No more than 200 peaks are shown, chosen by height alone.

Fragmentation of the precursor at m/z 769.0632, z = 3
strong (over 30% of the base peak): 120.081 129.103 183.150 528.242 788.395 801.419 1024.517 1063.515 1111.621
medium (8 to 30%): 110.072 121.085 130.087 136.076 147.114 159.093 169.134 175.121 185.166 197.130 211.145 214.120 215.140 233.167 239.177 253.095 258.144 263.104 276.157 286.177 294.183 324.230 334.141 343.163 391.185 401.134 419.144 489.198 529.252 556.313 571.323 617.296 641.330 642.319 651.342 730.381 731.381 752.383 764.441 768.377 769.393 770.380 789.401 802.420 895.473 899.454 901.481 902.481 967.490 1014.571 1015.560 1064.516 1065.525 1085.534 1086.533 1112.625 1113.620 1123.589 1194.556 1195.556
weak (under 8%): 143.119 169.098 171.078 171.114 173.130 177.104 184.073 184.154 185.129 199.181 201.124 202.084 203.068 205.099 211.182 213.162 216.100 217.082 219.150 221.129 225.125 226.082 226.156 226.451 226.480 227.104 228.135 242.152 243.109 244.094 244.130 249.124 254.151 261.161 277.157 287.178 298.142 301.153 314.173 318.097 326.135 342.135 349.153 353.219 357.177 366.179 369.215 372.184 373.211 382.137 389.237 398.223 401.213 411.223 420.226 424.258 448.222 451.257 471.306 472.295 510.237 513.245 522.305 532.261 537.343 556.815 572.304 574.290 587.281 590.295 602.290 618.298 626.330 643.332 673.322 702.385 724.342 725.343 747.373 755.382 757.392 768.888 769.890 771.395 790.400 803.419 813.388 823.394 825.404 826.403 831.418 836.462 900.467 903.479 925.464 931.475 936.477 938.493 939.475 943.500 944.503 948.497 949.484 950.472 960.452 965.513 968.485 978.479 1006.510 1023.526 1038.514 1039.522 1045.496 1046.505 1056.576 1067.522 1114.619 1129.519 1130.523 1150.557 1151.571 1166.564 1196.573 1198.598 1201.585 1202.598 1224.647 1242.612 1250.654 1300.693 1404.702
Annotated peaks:
- 147.114: y(1)
- 276.157: y(2)
- 391.185: y(3)
- 528.242: y(4)
- 641.330: y(5)
- 788.395: y(6)
- 901.481: y(7)
- 1014.571: y(8)
- 1111.621: y(9)
- 556.313: y(9)^2
- 226.156: b(2)
- 617.296: b(5)
- 730.381: b(6)
- 801.419: b(7)
- 401.213: b(7)^2
- 1063.515: b(9)
- 532.261: b(9)^2
- 1194.556: b(10)
- 1404.702: b(12)
- 129.103: y(1)-18
- 130.087: y(1)-17
- 258.144: y(2)-18
- 510.237: y(4)-18
- 1224.647: y(10)-18
- 169.098: b(3)-18^2
- 227.104: b(4)-17^2
- 357.177: b(6)-17^2
- 1045.496: b(9)-18
- 949.484: b(16)-17^2
- 1006.510: b(17)-18^2
- 702.385: a(6)
- 1166.564: a(10)
- 183.150: internal PL-28
- 185.129: internal IA
- 211.145: internal PL
- 233.167: internal FI-28
- 253.095: internal HD
- 261.161: internal FI
- 263.104: internal DF
- 324.230: internal PLL
- 334.141: internal AFD
- 366.179: internal IHD
- 382.137: internal HDE
- 398.223: internal FIH
- 489.198: internal PEDF
- 513.245: internal FIHD
- 602.290: internal PEDFI
- 673.322: internal PEDFIA
- 110.072: immonium H
- 120.081: immonium F
- 121.085: immonium F 13C
- 184.154: internal PL-28 13C
- 556.815: y(9)^2 13C
- 618.298: b(5) 13C
- 731.381: b(6) 13C
- 789.401: y(6) 13C
- 790.400: y(6) 13C2
- 802.420: b(7) 13C
- 803.419: b(7) 13C2
- 902.481: y(7) 13C
- 903.479: y(7) 13C2
- 1064.516: b(9) 13C
- 1065.525: b(9) 13C2
- 1112.625: y(9) 13C
- 1113.620: y(9) 13C2
- 1114.619: y(9) 13C3
- 1195.556: b(10) 13C
Match: KPEDFIAFDMPLLFIHDEK
Confidence in the match: probable, 90%
Alternatives: none close
Modifications: none | Molecular formula: C109H161N23O30S | Calculated mass: 2304.1500 Da | Mass error: +7.7 ppm | Bond coverage: 14 of 18 | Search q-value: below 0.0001 | Neutral mass: 2304.168 Da

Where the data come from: Digested with trypsin. Precursors were fragmented using HCD.